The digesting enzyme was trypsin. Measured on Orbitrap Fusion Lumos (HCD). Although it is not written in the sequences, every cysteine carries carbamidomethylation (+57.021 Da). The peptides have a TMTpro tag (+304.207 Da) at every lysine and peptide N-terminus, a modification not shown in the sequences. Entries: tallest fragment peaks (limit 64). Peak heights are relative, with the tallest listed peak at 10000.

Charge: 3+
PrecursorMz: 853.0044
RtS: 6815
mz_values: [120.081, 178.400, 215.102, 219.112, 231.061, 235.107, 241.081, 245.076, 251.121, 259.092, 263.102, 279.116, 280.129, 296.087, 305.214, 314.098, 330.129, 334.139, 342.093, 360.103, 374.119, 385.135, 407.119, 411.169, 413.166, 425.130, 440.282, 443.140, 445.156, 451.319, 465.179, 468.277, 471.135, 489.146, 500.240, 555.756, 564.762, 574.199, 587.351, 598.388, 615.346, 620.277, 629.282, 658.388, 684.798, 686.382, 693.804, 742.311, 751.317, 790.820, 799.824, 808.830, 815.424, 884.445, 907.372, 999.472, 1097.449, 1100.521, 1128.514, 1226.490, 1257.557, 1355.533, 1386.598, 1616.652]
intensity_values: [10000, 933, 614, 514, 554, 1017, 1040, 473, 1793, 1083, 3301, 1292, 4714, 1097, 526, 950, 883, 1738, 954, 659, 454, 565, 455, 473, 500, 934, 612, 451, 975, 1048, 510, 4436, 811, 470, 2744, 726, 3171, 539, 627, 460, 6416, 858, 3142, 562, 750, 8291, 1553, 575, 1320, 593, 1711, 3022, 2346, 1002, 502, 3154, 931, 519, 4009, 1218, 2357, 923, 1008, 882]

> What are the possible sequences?
YFAES[+79.9663]DEEEDDVDFAMFN
Assignment confidence: firm

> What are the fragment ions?
280.129 is y2 +FN, 411.169 is y3 +M, 468.277 is b1 +Y, 615.346 is b2 +F, 686.382 is b3 +A, 815.424 is b4 +E, 1097.449 is b6 +S[+79.9663]D, 1226.490 is b7 +E, 1355.533 is b8 +E, 263.102 is y2-NH3, 465.179 is y4-NH3, 884.445 is b5-H3PO4, 999.472 is b6-H3PO4, 1128.514 is b7-H3PO4, 1257.557 is b8-H3PO4, 1386.598 is b9-H3PO4, 1616.652 is b11-H3PO4, 440.282 is a1, 587.351 is a2, 658.388 is a3, 215.102 is int. DV, 219.112 is int. FA, 231.061 is int. DD, 241.081 is int. EE-H2O, 245.076 is int. DE, 251.121 is int. MF-CO, 259.092 is int. EE, 279.116 is int. MF, 330.129 is int. DDV, 334.139 is int. DFA, 342.093 is int. EDD-H2O, 360.103 is int. EDD, 374.119 is int. DEE, 445.156 is int. DDVD, 489.146 is int. EEDD, 120.081 is F immonium, 305.214 is intact tag

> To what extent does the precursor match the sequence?
Calculated m/z 853.0036 implies an error of +1.0 ppm.